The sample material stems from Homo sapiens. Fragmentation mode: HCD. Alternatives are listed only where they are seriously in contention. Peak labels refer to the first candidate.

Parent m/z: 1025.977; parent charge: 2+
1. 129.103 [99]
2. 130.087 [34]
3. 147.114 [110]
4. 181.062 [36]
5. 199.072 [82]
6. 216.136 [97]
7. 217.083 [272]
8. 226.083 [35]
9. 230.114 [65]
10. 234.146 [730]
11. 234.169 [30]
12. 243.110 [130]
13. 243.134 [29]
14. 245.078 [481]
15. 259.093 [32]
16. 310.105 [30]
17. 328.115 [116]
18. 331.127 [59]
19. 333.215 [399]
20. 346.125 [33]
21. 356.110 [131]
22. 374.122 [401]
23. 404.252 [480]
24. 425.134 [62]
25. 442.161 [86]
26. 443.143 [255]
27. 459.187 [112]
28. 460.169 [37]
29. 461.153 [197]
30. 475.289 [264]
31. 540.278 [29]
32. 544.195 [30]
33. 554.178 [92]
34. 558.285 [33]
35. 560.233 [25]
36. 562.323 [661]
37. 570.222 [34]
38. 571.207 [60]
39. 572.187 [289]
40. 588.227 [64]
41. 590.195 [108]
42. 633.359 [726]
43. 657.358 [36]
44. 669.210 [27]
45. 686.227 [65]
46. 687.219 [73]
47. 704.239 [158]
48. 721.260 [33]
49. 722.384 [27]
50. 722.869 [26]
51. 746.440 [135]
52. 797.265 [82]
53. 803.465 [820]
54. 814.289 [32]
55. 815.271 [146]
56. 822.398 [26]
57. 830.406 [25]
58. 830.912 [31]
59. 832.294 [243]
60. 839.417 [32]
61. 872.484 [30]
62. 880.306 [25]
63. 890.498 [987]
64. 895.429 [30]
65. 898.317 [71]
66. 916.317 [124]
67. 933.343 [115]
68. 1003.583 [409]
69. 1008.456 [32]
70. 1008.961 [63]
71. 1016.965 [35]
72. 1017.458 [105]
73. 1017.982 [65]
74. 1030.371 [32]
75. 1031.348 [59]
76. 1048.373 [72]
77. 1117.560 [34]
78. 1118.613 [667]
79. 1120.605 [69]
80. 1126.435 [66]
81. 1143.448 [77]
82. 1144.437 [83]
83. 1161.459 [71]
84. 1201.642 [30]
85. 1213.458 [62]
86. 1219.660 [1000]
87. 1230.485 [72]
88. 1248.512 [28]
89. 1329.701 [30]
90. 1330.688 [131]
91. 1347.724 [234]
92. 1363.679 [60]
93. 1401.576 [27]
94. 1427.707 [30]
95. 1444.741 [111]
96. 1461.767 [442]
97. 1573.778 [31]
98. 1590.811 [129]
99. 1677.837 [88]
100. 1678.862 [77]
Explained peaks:
147.114 → y1 +K
234.146 → y2 +S
333.215 → y3 +V
404.252 → y4 +A
475.289 → y5 +A
562.323 → y6 +S
633.359 → y7 +A
746.440 → y8 +L
803.465 → y9 +G
890.498 → y10 +S
1003.583 → y11 +L
1118.613 → y12 +D
1219.660 → y13 +T
1347.724 → y14 +Q
1461.767 → y15 +N
1590.811 → y16 +E
1677.837 → y17 +S
839.417 → y17²⁺
245.078 → b2 +DE
374.122 → b3 +E
461.153 → b4 +S
590.195 → b5 +E
704.239 → b6 +N
832.294 → b7 +Q
933.343 → b8 +T
1048.373 → b9 +D
1161.459 → b10 +L
129.103 → y1-H2O
130.087 → y1-NH3
216.136 → y2-H2O
872.484 → y10-H2O
1201.642 → y13-H2O
1329.701 → y14-H2O
1330.688 → y14-NH3
1444.741 → y15-NH3
722.384 → y15-H2O²⁺
722.869 → y15-NH3²⁺
1573.778 → y16-NH3
830.912 → y17-NH3²⁺
895.429 → y18-NH3²⁺
356.110 → b3-H2O
443.143 → b4-H2O
572.187 → b5-H2O
686.227 → b6-H2O
687.219 → b6-NH3
814.289 → b7-H2O
815.271 → b7-NH3
916.317 → b8-NH3
1030.371 → b9-H2O
1031.348 → b9-NH3
1143.448 → b10-H2O
1144.437 → b10-NH3
1230.485 → b11-H2O
1401.576 → b13-NH3
217.083 → a2
346.125 → a3
1016.965 → precursor-H2O²⁺
1017.458 → precursor-NH3²⁺
230.114 → int(QT)
243.110 → int(NQ)
259.093 → int(EE)
331.127 → int(SEN)
459.187 → int(SENQ)
460.169 → int(ESEN)
Best hit: DEESENQTDLSGLASAAVSK
P(correct): 0.99
Elemental formula: C82H135N23O38 | Share of listed intensity explained: 88% | Cleavages seen: 18 of 19 | Protein's organism: Homo sapiens | Neutral mass: 2049.939 Da